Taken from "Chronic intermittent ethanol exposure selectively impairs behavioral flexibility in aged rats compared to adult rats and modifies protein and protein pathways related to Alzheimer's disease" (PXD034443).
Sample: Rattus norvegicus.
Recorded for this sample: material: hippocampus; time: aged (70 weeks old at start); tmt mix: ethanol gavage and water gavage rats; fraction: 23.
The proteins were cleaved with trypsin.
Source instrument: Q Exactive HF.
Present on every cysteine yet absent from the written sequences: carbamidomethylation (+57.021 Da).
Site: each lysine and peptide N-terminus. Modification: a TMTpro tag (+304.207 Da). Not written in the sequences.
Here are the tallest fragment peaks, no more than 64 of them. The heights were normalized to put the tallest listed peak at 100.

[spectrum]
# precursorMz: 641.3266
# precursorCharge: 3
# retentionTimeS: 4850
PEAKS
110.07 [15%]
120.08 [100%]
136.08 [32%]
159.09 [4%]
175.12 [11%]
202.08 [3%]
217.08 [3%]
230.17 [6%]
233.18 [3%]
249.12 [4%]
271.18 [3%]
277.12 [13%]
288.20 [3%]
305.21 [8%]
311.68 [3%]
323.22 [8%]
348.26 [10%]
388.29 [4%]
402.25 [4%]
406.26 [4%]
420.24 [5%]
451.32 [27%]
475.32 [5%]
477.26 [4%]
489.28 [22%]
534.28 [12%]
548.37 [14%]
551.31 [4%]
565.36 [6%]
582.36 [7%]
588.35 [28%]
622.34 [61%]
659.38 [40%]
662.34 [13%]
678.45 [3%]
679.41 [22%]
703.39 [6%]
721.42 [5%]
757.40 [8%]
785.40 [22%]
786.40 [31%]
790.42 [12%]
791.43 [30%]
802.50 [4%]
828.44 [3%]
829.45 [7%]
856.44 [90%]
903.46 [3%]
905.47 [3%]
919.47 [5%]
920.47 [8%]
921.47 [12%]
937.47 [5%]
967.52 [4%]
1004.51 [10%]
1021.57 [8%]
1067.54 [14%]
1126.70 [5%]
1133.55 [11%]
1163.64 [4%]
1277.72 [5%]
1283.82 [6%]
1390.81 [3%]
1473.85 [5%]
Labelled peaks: 120.08 (immonium F); 856.44 (b5); 622.34 (b3); 659.38 (y6); 136.08 (immonium Y); 588.35 (y5); 785.40 (b4); 489.28 (y4); 277.12 (internal-FE); 790.42 (y7); 175.12 (y1); 305.21 (whole tag); 757.40 (a4); 919.47 (y8); 402.25 (y3); 249.12 (internal-FE-CO); 406.26 (b1); 202.08 (internal-SN); 288.20 (y2); 217.08 (internal-TD); 828.44 (a5); 271.18 (y2-NH3)
Shortlist:
1. TTDYAFEMAVSNIR (very high)
Chemical formula: C78[13C]7H133N19[15N]2O27S | Calculated monoisotopic mass: 1920.9576 Da | Error: +0.2 ppm | Cleavages seen: 12 of 13 | Organism: Rattus norvegicus | Order taken from the database: T2-D3